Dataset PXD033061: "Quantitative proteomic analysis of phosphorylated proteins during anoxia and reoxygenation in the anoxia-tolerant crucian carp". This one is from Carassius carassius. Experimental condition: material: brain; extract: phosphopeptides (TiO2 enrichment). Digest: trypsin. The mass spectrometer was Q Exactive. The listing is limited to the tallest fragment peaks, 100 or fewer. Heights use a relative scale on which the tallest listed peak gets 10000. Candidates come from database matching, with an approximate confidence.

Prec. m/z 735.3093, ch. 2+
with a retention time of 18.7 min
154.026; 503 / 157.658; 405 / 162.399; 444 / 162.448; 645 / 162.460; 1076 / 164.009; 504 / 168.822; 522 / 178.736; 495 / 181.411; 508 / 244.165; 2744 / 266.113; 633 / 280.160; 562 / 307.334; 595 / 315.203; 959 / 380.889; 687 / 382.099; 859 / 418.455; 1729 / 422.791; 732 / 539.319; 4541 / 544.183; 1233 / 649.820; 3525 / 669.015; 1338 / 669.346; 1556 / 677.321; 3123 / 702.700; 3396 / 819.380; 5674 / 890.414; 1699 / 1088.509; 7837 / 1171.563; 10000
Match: EAT(ph)PTADSNSTAPK
How sure: good
Chemical formula: C56H93N16O28P
Explained intensity: 51%
Cleavages seen: 5 of 13
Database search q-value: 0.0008
Residues whose order the peaks leave open: E1-T3, P4-T5, D7-T11, P13-K14
Labelled peaks: y2+ (244.165), y3+ (315.203), b3+ (382.099), y8+ (819.380), y9+ (890.414), y11+ (1088.509), y12-H3PO4+ (1171.563)